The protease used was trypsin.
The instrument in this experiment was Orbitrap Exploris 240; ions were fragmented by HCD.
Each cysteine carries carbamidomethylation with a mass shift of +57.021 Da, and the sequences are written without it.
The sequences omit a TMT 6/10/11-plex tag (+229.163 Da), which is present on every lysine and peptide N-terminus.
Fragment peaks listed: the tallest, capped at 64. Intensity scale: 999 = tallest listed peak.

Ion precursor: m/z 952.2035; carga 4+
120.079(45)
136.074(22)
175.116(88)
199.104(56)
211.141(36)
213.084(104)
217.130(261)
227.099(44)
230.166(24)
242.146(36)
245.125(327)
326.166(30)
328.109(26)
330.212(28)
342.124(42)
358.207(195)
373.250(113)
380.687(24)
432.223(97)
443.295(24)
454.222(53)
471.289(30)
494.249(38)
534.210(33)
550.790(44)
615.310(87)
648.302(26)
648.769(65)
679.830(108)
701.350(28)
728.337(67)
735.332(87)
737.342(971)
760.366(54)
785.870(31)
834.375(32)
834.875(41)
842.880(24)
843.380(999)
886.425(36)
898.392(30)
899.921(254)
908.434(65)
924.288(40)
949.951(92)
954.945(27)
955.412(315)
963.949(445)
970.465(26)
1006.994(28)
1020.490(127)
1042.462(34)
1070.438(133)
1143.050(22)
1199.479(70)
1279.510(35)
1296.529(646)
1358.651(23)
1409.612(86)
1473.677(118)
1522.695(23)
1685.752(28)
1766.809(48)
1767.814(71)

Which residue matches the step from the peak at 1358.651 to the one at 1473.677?
The gap is 115.026, which matches aspartate (D), residue mass 115.027.

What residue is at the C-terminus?
Arginine [R].

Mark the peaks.
843.380 b13++; 737.342 b11++; 1296.529 y11; 963.949 b15++; 245.125 internal-PF; 955.412 y8; 217.130 internal-PF-CO; 899.921 b14++; 358.207 internal-LPF; 1070.438 y9; 1020.490 b16++; 1473.677 b11; 373.250 y3; 679.830 b10++; 213.084 internal-DP; 432.223 b2; 175.116 y1; 615.310 b9++; 735.332 y6; 1409.612 y12; 1767.814 y15 isotope; 1199.479 y10; 728.337 b11-H2O++; 648.769 y11++; 199.104 internal-PE-CO; 760.366 b5; 454.222 internal-PDLQ; 1766.809 y15; 120.079 immonium F; 550.790 b8++; 227.099 internal-PE; 342.124 internal-EDP; 834.875 b13-NH3++; 494.249 b7++; 211.141 internal-LP; 242.146 internal-QL; 1279.510 y11-NH3; 834.375 b13-H2O++; 785.870 b12++; 326.166 internal-PDL; 898.392 y7; 471.289 internal-LPFL; 1685.752 b13; 954.945 b15-H2O++; 970.465 b7-NH3; 328.109 internal-DPD; 648.302 y5; 380.687 b5++; 230.166 whole tag; 1522.695 y13; 1358.651 b10; 136.074 immonium Y

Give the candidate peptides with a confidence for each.
SDGRDVQLEEDPDLQLPFLLPEDGYSCDVVR (confidence 99%)

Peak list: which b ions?
b2, b5, b7, b8, b9, b10, b11, b12, b13, b14, b15 and b16.

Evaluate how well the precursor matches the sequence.
By calculation the m/z is 952.2162, which means an error of -13.3 ppm.

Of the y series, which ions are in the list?
y1, y3, y5, y6, y7, y8, y9, y10, y11, y12, y13 and y15.

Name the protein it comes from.
Afadin (Afdn, Q9QZQ1), residues 916 to 946.